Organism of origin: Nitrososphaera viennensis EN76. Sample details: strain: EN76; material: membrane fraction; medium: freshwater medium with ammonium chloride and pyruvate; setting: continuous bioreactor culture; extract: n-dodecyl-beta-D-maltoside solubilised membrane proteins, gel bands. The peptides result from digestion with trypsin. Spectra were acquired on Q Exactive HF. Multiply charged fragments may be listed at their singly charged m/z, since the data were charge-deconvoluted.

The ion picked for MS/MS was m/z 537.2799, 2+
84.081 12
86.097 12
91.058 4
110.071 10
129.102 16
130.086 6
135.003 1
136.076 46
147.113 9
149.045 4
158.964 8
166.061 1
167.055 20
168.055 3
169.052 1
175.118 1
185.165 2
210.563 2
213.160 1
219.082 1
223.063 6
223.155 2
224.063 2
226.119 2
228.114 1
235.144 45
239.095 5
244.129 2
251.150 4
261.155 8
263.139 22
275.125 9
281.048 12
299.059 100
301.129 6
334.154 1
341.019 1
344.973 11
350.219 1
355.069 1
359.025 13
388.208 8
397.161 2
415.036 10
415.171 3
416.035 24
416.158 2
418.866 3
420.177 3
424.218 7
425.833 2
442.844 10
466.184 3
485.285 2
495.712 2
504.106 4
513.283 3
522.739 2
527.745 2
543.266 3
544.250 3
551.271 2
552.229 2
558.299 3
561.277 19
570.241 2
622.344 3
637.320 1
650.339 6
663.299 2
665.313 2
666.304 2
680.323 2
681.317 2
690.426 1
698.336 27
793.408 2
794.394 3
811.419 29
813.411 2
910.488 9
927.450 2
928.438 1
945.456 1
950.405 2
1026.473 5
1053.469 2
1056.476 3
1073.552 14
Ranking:
- YVIHHYNK (high, 99%)
Molecular formula: C51H72N14O12
Monoisotopic mass: 1072.5454 Da
Error: -0.2 ppm
Intensity explained: 54%
Protein match: 40-residue YVTN family beta-propeller repeat protein (NVIE_012200, A0A060HIV7)
Position in protein: 208-215
Organism: Nitrososphaera viennensis
Order taken from the database: none
Peak assignments: 84.081 = imm K-NH3; 86.097 = imm L/I; 110.071 = imm H; 129.102 = y1-H2O; 130.086 = y1-NH3; 136.076 = imm Y; 147.113 = y1; 185.165 = internal-VI-CO; 213.160 = internal-VI; 223.155 = internal-IH-CO; 235.144 = a2; 244.129 = y2-NH3; 251.150 = internal-IH; 261.155 = y2; 263.139 = b2; 275.125 = internal-HH; 301.129 = internal-HY; 350.219 = internal-VIH; 388.208 = internal-IHH; 415.171 = internal-HYN; 424.218 = y3; 485.285 = a4; 513.283 = b4; 543.266 = y4-H2O; 544.250 = y4-NH3; 551.271 = internal-IHHY; 552.229 = internal-HHYN; 561.277 = y4; 622.344 = a5; 650.339 = b5; 698.336 = y5; 794.394 = y6-NH3; 811.419 = y6; 910.488 = y7; 927.450 = b7; 1073.552 = precursor